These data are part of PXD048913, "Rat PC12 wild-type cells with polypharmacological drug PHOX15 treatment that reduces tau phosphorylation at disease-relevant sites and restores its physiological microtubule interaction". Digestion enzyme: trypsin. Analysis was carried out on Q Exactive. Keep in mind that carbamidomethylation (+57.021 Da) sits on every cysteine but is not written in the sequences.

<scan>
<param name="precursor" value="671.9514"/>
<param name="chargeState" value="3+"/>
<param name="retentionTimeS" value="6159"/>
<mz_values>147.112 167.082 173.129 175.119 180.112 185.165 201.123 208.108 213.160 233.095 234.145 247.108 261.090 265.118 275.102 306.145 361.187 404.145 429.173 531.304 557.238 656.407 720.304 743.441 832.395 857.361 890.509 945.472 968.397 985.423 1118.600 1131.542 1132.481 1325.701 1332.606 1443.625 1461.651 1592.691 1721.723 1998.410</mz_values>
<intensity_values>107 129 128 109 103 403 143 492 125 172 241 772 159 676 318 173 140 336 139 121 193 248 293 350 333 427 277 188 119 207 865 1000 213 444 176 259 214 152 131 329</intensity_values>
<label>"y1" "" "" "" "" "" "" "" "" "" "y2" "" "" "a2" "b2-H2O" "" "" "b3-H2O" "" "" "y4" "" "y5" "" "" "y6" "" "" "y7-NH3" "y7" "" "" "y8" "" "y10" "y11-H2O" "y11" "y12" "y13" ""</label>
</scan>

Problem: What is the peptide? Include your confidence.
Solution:
* EYEMESLFQHYCYSK, 99%

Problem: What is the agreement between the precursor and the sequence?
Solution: Calculated m/z: 671.9501; error: +1.9 ppm.